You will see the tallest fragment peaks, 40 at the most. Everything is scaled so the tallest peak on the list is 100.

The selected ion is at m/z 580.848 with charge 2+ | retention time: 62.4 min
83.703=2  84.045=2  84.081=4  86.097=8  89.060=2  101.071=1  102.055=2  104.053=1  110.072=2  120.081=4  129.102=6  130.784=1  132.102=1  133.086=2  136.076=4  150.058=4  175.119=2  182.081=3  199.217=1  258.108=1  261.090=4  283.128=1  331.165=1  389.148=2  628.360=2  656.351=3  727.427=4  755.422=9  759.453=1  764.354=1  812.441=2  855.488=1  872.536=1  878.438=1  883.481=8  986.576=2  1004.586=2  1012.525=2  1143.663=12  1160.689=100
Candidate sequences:
1. RLYLNVLNR - 0.90
Cleavages seen: 4 of 8
Protein: Mitochondrial-processing peptidase subunit alpha (PMPCA, Q10713)
Protein positions: 362-370
Observed mass: 1159.681 Da
Peaks accounted for:
86.097: immonium L/I
136.076: immonium Y
175.119: y1
759.453: b6
872.536: b7
986.576: b8
1004.586: y8
1160.689: precursor

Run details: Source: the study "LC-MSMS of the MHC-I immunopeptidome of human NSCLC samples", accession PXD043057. Taxonomy: Homo sapiens. Sample conditions: material: lung tumor tissue; clinical group: non-small cell lung carcinoma; extract: MHC class I immunoprecipitation (W6/32), eluted peptides. There was no protease digestion in this experiment. Data acquired on orbitrap.